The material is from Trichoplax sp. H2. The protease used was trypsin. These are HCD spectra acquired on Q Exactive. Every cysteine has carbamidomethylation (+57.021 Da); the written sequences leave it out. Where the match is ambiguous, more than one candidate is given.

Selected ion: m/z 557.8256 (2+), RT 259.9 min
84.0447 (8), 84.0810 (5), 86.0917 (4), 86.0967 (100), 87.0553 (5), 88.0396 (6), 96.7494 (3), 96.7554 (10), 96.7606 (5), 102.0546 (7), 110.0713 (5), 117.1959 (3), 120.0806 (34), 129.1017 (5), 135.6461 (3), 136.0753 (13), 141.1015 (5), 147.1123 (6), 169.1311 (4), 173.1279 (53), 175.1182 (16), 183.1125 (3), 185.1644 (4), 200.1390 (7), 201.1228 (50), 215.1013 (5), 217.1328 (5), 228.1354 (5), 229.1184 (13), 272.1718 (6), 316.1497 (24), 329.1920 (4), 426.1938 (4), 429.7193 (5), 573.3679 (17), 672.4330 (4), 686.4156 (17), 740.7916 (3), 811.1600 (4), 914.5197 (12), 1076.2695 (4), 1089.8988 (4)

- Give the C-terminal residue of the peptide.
  Arginine [R].

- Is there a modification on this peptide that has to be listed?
  No, none to report.

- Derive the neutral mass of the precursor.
  1113.637 Da, which is the difference m/z − 1.00728 multiplied by 2.

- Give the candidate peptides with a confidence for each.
  1. SLDLSLLTPR, fairly confident

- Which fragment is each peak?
  86.0967	immonium L/I
88.0396	immonium D
173.1279	a2
175.1182	y1
183.1125	b2-H2O
201.1228	b2
229.1184	LD internal
272.1718	y2
316.1497	b3
686.4156	y6
914.5197	y8